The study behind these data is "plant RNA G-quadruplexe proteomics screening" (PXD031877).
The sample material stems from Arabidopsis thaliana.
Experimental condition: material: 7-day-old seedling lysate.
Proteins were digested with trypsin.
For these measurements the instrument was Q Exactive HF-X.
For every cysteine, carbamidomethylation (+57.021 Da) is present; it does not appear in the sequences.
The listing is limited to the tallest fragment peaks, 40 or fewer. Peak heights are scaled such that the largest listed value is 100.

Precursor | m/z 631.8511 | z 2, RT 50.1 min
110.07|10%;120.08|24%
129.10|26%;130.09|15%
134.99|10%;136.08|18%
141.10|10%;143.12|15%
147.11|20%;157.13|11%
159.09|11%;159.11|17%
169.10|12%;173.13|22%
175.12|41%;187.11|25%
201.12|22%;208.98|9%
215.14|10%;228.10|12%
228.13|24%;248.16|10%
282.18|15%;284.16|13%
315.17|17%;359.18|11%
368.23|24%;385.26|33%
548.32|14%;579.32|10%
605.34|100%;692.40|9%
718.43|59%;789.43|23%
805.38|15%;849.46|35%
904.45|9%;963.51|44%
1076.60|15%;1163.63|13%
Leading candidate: VSLNMLGYPLR (confident)
PTMs: none
Chemical formula: C57H95N15O15S
Bond coverage: 9 of 10
Protein match: Zinc finger CCCH domain-containing protein 33 (ZFN1, Q8GXX7)
Protein positions: 121-131
Species: Arabidopsis thaliana
Precursor neutral mass: 1261.688 Da
Explained peaks:
| m/z | ion |
|---|---|
| 175.12 | y1 |
| 385.26 | y3 |
| 548.32 | y4 |
| 605.34 | y5 |
| 718.43 | y6 |
| 849.46 | y7 |
| 963.51 | y8 |
| 1076.60 | y9 |
| 1163.63 | y10 |
| 187.11 | b2 |
| 368.23 | y3-17 |
| 169.10 | b2-18 |
| 282.18 | b3-18 |
| 159.11 | a2 |
| 173.13 | internal SL-28 |
| 201.12 | internal SL |
| 228.13 | internal LN |
| 315.17 | internal SLN |
| 359.18 | internal LNM |
| 136.08 | imm Y |